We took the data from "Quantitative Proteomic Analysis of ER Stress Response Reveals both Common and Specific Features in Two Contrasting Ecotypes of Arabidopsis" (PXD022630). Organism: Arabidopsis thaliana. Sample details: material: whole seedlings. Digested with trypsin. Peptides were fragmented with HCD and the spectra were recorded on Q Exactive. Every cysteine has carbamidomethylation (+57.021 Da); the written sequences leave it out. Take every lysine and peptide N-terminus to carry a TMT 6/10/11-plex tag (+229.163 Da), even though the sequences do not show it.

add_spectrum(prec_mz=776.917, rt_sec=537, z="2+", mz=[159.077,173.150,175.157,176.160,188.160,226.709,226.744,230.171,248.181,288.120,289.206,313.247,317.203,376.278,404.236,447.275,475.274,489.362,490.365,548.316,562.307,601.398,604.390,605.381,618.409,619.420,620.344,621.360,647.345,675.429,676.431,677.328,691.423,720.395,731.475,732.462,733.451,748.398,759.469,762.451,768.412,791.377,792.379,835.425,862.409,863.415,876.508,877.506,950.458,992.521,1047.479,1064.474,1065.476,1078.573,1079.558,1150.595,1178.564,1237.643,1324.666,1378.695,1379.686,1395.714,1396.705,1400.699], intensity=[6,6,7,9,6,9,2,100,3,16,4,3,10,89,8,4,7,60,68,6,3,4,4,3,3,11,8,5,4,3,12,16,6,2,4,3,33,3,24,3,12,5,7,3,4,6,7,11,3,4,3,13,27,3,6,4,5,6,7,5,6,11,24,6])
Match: SSSQQDDSLK (strong); or SSSQQDSDLK (very weak)
Modifications: only the fixed ones; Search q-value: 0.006; Neutral mass: 1551.819 Da
Identified fragments (best match):
376.28	y1
489.36	y2
691.42	y4
317.20	b1
404.24	b2
862.41	b6
1064.47	b8
289.21	a1
230.17	whole tag